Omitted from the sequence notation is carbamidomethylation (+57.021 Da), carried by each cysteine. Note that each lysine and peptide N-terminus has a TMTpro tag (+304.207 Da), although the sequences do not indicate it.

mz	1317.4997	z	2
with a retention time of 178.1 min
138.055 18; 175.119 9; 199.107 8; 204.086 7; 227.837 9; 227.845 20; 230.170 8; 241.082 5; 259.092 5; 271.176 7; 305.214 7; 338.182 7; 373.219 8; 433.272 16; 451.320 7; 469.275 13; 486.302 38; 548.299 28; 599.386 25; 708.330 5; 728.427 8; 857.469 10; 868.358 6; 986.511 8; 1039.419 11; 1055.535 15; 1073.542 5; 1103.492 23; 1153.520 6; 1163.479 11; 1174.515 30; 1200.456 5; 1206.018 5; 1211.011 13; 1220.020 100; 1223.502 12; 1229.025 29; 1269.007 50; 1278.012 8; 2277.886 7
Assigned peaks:
486.302 → y4
599.386 → y5 +L
728.427 → y6 +E
857.469 → y7 +E
986.511 → y8 +E
1153.520 → y9 +S(ph)
433.272 → b1 +Q
548.299 → b2 +D
708.330 → b3 +C
868.358 → b4 +C
1039.419 → b6 +GN
271.176 → y2-NH3
469.275 → y4-NH3
1055.535 → y9-H3PO4
305.214 → intact tag
Leading candidate: QDCCGNCS(ph)DS(ph)EEELPTRL [confident]
Calculated mass: 2632.9807 Da; Precursor mass error: +1.6 ppm; From protein: G protein-coupled receptor kinase 6 (GRK6, P43250); Taxon: Homo sapiens

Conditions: Source organism: Homo sapiens. Sample details: method: TMTpro 18-plex, Orbitrap HCD MS2. Enzymatic digestion was performed using trypsin. The fragmentation method was HCD.